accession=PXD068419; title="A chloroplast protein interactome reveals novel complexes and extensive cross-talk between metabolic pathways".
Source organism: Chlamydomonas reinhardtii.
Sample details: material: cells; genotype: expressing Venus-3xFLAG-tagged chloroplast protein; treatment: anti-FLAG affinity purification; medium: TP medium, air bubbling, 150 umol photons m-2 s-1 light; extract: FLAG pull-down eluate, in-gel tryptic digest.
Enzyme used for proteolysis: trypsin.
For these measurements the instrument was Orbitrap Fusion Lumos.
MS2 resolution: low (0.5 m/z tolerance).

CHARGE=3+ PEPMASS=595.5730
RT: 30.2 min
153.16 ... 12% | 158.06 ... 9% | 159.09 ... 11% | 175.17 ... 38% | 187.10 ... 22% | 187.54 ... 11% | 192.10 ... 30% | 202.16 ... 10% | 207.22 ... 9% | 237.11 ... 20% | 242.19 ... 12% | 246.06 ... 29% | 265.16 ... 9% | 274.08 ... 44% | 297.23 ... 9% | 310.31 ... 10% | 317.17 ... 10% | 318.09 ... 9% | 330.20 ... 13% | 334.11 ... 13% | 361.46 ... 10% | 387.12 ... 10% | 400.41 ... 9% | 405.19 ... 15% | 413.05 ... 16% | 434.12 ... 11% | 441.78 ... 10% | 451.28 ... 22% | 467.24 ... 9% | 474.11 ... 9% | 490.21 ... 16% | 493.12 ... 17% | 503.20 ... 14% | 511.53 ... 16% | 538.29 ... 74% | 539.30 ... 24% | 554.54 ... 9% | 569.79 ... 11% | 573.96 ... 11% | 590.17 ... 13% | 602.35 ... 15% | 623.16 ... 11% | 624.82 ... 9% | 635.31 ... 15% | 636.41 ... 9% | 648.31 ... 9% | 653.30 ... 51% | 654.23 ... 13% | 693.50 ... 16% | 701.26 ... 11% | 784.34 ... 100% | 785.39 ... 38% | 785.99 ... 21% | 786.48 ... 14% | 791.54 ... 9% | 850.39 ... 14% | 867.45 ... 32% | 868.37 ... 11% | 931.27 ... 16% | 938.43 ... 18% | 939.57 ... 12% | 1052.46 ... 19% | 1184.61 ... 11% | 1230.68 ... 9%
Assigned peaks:
175.17,y(1)
451.28,y(3)
653.30,y(5)
784.34,y(6)
931.27,y(7)
265.16,b(2)
635.31,y(5)-H2O
334.11,b(3)-H2O
237.11,a(2)
538.29,y(4) or b(4)
159.09,imm. W
654.23,y(5) isotope
785.39,y(6) isotope
Top candidate: YTSWMNAM[+15.9949]MDSFER (likely, 65%) or YTSWM[+15.9949]NAMMDSFER (unlikely, 25%) or YTSWMNAMM[+15.9949]DSFER (unlikely, 5%)
Positional isomers that this scan does not fully resolve.
Neutral mass: 1783.697 Da